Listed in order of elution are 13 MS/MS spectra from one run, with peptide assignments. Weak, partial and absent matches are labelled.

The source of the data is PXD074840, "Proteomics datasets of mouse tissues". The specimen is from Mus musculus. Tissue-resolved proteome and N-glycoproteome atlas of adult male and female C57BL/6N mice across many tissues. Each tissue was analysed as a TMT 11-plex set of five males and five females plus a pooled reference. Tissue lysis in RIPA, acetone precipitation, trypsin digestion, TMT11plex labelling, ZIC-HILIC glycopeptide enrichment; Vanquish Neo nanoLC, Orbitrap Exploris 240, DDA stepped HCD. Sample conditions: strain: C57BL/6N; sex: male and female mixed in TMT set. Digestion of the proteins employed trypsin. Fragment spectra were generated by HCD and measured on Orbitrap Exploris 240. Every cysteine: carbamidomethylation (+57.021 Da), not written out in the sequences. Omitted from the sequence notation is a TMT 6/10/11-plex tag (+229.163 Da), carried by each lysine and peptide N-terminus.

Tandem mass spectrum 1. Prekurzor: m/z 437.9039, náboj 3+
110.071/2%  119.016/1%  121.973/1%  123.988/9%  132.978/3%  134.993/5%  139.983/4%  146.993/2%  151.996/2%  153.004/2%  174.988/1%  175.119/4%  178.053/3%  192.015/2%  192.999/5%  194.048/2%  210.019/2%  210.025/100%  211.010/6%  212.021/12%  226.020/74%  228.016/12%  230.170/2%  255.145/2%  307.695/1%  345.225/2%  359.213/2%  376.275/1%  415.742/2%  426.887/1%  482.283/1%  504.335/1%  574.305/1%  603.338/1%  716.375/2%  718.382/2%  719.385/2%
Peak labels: 175.119 y1+, 345.225 y3+, 482.283 y4+, 359.213 b1+, 574.305 b3+, 110.071 Imm-H, 230.170 whole tag
Assignment: ESQQQHGLR
Posterior probability: 90%
Monoisotopic mass: 1310.6894 Da
Intensity explained: 5%

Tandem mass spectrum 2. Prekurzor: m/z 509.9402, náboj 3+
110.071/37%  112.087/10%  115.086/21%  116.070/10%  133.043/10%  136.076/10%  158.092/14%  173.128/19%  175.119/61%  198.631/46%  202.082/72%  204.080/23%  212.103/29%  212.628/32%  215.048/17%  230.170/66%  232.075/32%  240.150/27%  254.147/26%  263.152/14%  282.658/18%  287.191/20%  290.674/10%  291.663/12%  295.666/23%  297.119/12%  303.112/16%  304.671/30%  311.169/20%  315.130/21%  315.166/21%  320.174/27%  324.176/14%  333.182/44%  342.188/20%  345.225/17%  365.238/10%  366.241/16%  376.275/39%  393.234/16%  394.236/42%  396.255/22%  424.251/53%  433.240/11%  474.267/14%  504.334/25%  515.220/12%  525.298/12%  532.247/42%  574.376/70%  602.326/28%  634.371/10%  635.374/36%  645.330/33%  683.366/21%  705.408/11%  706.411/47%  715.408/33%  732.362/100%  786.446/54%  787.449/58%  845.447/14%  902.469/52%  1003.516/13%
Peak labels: 175.119 y1+, 532.247 y4+, 645.330 y5+, 732.362 y6+, 845.447 y7+, 902.469 y8+, 1003.516 y9+, 287.191 b1+, 424.251 b2+, 212.628 b2++, 525.298 b3+, 263.152 b3++, 683.366 b5+, 342.188 b5++, 158.092 y1-NH3+, 515.220 y4-NH3+, 254.147 b3-H2O++, 304.671 b4-H2O++, 333.182 b5-H2O++, 433.240 b7-H2O++, 396.255 a2+, 315.166 internal-SLN, 110.071 Imm-H, 112.087 Imm-R-NH3, 230.170 whole tag
Assignment: GHTTGLSLNNER
Posterior probability: 99%
Monoisotopic mass: 1526.8004 Da
Intensity explained: 43%

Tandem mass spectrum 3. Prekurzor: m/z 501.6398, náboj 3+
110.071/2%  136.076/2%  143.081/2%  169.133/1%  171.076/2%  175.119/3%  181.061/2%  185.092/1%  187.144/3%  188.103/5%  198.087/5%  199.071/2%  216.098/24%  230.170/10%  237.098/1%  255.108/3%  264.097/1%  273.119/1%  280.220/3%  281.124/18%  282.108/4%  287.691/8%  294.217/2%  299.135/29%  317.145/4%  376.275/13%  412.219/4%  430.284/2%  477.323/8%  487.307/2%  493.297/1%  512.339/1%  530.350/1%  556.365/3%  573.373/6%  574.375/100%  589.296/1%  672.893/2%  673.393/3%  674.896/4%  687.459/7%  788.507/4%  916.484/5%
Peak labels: 175.119 y1+, 916.484 y9+, 294.217 b1++, 230.170 whole tag
Assignment: KPATLGSNTR
Posterior probability: 60%
Lower-ranked matches: something else (prob. 40%)

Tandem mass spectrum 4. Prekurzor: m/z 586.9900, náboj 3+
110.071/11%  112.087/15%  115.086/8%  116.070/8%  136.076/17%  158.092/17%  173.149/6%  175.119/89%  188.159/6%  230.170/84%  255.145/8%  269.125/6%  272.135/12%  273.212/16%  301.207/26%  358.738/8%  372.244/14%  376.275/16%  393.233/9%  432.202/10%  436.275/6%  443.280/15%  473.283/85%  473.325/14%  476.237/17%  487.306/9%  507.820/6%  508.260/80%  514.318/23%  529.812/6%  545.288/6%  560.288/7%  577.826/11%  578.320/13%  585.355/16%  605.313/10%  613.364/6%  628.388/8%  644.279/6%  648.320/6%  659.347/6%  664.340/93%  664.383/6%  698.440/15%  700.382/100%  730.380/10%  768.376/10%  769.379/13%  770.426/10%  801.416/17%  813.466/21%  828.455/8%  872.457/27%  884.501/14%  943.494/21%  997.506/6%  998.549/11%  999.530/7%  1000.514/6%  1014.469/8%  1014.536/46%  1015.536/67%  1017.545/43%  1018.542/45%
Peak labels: 175.119 y1+, 432.202 y3+, 644.279 y5+, 358.738 b2++, 507.820 b5++, 664.383 b8++, 158.092 y1-NH3+, 255.145 y2-NH3+, 112.087 Imm-R-NH3, 230.170 whole tag
Assignment: KELANTPDCPR
Posterior probability: 90%
Monoisotopic mass: 1757.9500 Da
Intensity explained: 19%

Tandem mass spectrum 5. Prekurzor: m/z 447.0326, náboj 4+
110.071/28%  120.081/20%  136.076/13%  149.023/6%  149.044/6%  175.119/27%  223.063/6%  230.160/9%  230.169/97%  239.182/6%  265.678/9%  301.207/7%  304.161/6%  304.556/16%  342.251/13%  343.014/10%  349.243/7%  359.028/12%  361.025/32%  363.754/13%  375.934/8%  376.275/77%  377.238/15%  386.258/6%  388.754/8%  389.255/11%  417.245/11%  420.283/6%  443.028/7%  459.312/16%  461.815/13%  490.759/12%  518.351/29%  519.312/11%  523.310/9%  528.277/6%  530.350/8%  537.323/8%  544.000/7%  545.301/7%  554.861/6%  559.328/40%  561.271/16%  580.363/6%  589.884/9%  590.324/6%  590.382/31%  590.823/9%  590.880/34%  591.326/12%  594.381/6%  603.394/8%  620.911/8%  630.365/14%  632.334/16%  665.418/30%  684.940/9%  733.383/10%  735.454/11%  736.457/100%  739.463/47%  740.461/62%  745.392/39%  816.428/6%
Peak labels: 175.119 y1+, 304.161 y2+, 417.245 y3+, 545.301 y4+, 632.334 y5+, 733.383 y6+, 620.911 b7++, 684.940 b8++, 528.277 y4-NH3+, 363.754 b2-NH3++, 461.815 b4-NH3++, 230.169 whole tag
Assignment: RKPVLTSQLER
Posterior probability: 90%
Monoisotopic mass: 1784.1038 Da
Intensity explained: 19%

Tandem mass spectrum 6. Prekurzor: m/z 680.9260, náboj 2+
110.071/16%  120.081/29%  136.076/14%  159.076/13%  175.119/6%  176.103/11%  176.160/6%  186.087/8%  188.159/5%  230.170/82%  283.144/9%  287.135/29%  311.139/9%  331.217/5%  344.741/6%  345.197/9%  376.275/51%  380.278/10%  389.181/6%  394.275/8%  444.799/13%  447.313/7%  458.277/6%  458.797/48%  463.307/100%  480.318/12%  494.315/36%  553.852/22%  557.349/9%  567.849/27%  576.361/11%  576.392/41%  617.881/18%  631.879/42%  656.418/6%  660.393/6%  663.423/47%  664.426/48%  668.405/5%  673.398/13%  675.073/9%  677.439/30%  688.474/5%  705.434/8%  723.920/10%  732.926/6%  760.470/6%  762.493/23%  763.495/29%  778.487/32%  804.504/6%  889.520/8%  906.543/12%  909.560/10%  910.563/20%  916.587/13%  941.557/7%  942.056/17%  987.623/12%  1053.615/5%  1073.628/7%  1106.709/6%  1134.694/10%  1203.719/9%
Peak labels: 376.275 y1+, 705.434 y4+, 804.504 y5+, 345.197 b1+, 458.277 b2+, 557.349 b3+, 656.418 b4+, 230.170 whole tag
Assignment: DIVVTEVK
Posterior probability: 85%
Lower-ranked matches: something else (prob. 15%)
Monoisotopic mass: 1359.8379 Da
Intensity explained: 15%
Looks chimeric with: TKVEAFQTTISK, charge 3, m/z 680.75; its peaks: 463.307 y2+, 576.392 y3+, 677.439 y4+, 688.474 b2+, 778.487 y5+, 906.543 y6+, 916.587 b4+, 987.623 b5+, 1053.615 y7+, 1134.694 b6+

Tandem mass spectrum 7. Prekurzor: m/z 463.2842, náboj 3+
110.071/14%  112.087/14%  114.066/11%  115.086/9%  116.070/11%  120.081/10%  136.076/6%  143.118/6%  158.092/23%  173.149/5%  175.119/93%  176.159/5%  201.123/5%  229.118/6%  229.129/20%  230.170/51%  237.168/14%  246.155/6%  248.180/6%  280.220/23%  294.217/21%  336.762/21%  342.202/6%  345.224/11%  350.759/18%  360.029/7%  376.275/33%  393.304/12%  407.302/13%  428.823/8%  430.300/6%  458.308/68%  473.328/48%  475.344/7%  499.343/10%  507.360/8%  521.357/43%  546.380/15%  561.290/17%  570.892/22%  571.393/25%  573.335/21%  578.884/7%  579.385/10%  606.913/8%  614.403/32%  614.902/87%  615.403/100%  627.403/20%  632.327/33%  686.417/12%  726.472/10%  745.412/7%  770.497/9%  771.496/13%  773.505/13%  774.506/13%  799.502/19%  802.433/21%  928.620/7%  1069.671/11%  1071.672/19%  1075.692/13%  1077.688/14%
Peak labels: 376.275 y1+, 473.328 y2+, 237.168 y2++, 561.290 b3+, 632.327 b4+, 745.412 b5+, 802.433 b6+, 230.170 whole tag
Assignment: AMEAIGLPK
Posterior probability: 90%
Monoisotopic mass: 1386.8311 Da
Intensity explained: 18%
Looks chimeric with: KLLDIVAR, charge 3, m/z 462.65; its peaks: 175.119 y1+, 246.155 y2+, 345.224 y3+, 458.308 y4+, 573.335 y5+, 686.417 y6+, 799.502 y7+, 928.620 b4+

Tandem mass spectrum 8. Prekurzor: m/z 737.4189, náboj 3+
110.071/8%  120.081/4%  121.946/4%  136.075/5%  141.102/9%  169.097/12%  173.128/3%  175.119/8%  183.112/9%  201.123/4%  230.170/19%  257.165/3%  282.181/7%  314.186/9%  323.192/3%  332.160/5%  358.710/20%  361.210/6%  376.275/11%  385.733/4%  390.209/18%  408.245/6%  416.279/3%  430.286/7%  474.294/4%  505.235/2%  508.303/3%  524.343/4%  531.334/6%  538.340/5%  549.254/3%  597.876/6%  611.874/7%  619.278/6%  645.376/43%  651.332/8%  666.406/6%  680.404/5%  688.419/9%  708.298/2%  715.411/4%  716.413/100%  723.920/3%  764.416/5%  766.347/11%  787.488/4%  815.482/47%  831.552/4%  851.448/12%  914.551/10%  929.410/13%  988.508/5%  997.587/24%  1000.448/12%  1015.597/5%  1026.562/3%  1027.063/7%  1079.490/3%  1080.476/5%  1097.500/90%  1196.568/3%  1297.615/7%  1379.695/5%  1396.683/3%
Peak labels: 376.275 y1+, 651.332 y3+, 764.416 y4+, 851.448 y5+, 988.508 y6+, 1379.695 y9+, 361.210 b1+, 474.294 b2+, 831.552 b3+, 416.279 b3++, 538.340 b5++, 611.874 b6++, 680.404 b7++, 723.920 b8++, 715.411 b8-NH3++, 110.071 Imm-H, 120.081 Imm-F, 230.170 whole tag
Assignment: MIKPFFHSLCDK
Posterior probability: 90%
Monoisotopic mass: 2209.2360 Da
Intensity explained: 17%
Looks chimeric with: TVTNAVVTVPAYFNDSQR, charge 3, m/z 737.72; its peaks: 175.119 y1+, 390.209 y3+, 430.286 b2+, 505.235 y4+, 531.334 b3+, 619.278 y5+, 645.376 b4+, 716.413 b5+, 766.347 y6+, 815.482 b6+, 914.551 b7+, 929.410 y7+, 1000.448 y8+, 1015.597 b8+, 1097.500 y9+, 1196.568 y10+, 1297.615 y11+, 1396.683 y12+

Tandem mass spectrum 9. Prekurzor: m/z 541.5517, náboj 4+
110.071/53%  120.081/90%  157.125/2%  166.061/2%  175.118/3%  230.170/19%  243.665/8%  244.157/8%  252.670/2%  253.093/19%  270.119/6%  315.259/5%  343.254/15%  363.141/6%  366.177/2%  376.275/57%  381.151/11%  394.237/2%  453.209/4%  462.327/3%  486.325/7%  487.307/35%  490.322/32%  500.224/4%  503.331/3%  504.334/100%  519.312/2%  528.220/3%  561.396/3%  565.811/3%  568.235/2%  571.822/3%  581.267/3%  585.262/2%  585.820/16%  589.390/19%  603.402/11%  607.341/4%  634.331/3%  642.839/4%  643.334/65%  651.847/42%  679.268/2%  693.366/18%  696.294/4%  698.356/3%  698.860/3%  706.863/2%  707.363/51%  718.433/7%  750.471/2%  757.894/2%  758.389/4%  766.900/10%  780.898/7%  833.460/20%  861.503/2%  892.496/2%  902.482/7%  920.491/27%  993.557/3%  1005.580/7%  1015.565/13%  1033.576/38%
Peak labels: 376.275 y1+, 504.334 y2+, 252.670 y2++, 603.402 y3+, 750.471 y4+, 993.557 y6+, 565.811 y7++, 343.254 b1+, 490.322 b2+, 589.390 b3+, 718.433 b4+, 833.460 b5+, 920.491 b6+, 1033.576 b7+, 585.820 b8++, 643.334 b9++, 707.363 b10++, 780.898 b11++, 486.325 y2-H2O+, 487.307 y2-NH3+, 244.157 y2-NH3++, 861.503 y5-NH3+, 902.482 b6-H2O+, 1015.565 b7-H2O+, 634.331 b9-H2O++, 698.356 b10-H2O++, 315.259 a1+, 462.327 a2+, 561.396 a3+, 892.496 a6+, 1005.580 a7+, 253.093 internal-HD, 366.177 internal-IHD, 381.151 internal-HDQ, 453.209 internal-DSIH, 528.220 internal-HDQF, 110.071 Imm-H, 120.081 Imm-F, 230.170 whole tag, 698.860 b10-H2O++ 13C
Assignment: LFVEDSIHDQFVQK
Posterior probability: 99%
Monoisotopic mass: 2162.1777 Da
Intensity explained: 85%

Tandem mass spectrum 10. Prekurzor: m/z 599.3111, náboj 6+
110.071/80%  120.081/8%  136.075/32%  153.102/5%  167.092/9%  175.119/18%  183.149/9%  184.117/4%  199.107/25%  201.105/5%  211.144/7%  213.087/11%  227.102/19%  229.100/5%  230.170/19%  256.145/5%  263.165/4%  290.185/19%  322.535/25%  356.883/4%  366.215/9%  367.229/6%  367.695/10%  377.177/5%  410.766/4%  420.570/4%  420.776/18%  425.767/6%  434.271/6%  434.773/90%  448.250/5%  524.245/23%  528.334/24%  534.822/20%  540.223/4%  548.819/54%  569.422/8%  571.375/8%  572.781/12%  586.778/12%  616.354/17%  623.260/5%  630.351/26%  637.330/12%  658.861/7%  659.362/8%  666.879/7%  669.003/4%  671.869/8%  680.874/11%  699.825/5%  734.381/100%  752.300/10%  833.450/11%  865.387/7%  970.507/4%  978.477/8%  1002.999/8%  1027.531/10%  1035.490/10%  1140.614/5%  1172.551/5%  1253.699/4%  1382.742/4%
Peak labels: 175.119 y1+, 377.177 y3+, 524.245 y4+, 637.330 y5+, 734.381 y6+, 367.695 y6++, 833.450 y7+, 970.507 y8+, 1027.531 y9+, 1140.614 y10+, 1253.699 y11+, 1382.742 y12+, 1002.999 y17++, 669.003 y17+++, 367.229 b1+, 184.117 b1++, 256.145 b3++, 434.773 b4++, 290.185 b4+++, 322.535 b5+++, 548.819 b6++, 366.215 b6+++, 630.351 b7++, 420.570 b7+++, 680.874 b8++, 425.767 b4-H2O++, 671.869 b8-H2O++, 183.149 internal-PL-CO, 199.107 internal-TP, 201.105 internal-PM-CO, 211.144 internal-PL, 213.087 internal-PD, 227.102 internal-PE, 229.100 internal-PM, 540.223 internal-ICHE, 623.260 internal-PDICH, 752.300 internal-PDICHE, 110.071 Imm-H, 120.081 Imm-F, 136.075 Imm-Y, 230.170 whole tag
Assignment: HGSKPMYTPEPDICHELLGHVPLFSDR
Posterior probability: 99%
Monoisotopic mass: 3589.8216 Da
Intensity explained: 77%

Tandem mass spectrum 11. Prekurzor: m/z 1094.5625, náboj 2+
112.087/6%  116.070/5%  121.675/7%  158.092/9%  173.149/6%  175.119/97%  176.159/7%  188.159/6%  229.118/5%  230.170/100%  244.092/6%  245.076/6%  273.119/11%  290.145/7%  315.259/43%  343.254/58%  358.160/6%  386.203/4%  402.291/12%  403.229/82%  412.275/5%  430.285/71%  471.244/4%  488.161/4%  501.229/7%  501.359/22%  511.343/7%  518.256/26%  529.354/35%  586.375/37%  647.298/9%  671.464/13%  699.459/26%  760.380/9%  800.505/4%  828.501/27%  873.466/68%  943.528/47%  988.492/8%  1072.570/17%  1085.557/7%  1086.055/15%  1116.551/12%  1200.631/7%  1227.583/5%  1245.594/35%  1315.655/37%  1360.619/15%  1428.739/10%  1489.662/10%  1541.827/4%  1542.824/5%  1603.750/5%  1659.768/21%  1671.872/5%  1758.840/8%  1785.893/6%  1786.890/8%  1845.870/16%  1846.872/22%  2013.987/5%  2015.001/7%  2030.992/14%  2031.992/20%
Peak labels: 175.119 y1+, 290.145 y2+, 403.229 y3+, 518.256 y4+, 647.298 y5+, 760.380 y6+, 873.466 y7+, 988.492 y8+, 1116.551 y9+, 1245.594 y10+, 1360.619 y11+, 1489.662 y12+, 1659.768 y14+, 1758.840 y15+, 1845.870 y16+, 343.254 b1+, 430.285 b2+, 529.354 b3+, 586.375 b4+, 699.459 b5+, 828.501 b6+, 943.528 b7+, 1072.570 b8+, 1200.631 b9+, 1315.655 b10+, 1428.739 b11+, 1541.827 b12+, 1785.893 b14+, 2013.987 b16+, 158.092 y1-NH3+, 273.119 y2-NH3+, 386.203 y3-NH3+, 501.229 y4-NH3+, 1227.583 y10-H2O+, 412.275 b2-H2O+, 511.343 b3-H2O+, 315.259 a1+, 402.291 a2+, 501.359 a3+, 671.464 a5+, 800.505 a6+, 1085.557 precursor-H2O++, 1086.055 precursor-NH3++, 229.118 internal-DL, 244.092 internal-QD, 245.076 internal-ED, 358.160 internal-LED, 471.244 internal-DLLE, 488.161 internal-DEQD, 112.087 Imm-R-NH3, 230.170 whole tag, 1542.824 b12+ 13C, 1786.890 b14+ 13C, 1846.872 y16+ 13C, 2015.001 b16+ 13C
Assignment: LSVGLEDEQDLLEDLDR
Posterior probability: 99%
Monoisotopic mass: 2187.1110 Da
Intensity explained: 94%

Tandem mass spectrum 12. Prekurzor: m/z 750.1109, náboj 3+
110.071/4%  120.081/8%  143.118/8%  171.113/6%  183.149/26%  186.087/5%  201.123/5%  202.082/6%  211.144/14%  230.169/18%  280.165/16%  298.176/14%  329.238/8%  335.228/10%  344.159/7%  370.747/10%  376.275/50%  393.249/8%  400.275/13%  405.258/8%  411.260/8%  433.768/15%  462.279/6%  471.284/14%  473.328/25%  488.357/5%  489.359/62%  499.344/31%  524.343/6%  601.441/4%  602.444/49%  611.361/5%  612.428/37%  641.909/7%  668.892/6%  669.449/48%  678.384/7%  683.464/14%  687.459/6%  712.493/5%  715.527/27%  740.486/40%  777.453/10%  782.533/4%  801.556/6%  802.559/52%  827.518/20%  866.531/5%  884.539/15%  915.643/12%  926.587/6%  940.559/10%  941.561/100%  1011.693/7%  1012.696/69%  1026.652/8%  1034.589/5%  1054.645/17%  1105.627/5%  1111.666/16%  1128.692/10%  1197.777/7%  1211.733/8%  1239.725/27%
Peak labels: 376.275 y1+, 473.328 y2+, 683.464 y4+, 782.533 y5+, 678.384 b4+, 777.453 b5+, 1034.589 b8+, 1105.627 b9+, 120.081 Imm-F, 230.169 whole tag
Assignment: LFGMVLGSAPYTVPLPK
Posterior probability: 90%
Monoisotopic mass: 2247.3107 Da
Intensity explained: 13%

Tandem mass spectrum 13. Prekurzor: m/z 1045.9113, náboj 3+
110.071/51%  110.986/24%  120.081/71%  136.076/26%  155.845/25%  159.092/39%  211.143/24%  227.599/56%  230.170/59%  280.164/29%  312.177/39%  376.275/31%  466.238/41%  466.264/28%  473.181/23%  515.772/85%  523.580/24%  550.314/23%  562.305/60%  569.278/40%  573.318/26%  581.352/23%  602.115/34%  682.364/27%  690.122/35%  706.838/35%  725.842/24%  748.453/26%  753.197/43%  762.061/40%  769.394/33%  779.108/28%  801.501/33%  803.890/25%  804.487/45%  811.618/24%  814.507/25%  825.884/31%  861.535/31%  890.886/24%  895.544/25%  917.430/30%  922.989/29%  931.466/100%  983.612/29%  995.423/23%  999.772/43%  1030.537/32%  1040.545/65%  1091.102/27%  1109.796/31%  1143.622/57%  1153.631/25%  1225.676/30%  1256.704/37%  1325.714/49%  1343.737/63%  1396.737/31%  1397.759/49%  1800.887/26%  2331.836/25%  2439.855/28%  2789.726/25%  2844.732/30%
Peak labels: 312.177 y2+, 569.278 y5+, 682.364 y6+, 769.394 y7+, 1040.545 y10+, 1153.631 y11+, 1325.714 y13+, 562.305 b4+, 931.466 b8+, 1030.537 b9+, 1143.622 b10+, 1256.704 b11+, 1343.737 b12+, 110.071 Imm-H, 230.170 whole tag
Assignment: SSASPTGNVLLSPLSVATALSALSLGAEHR
Posterior probability: 90%
Monoisotopic mass: 3134.7138 Da
Intensity explained: 32%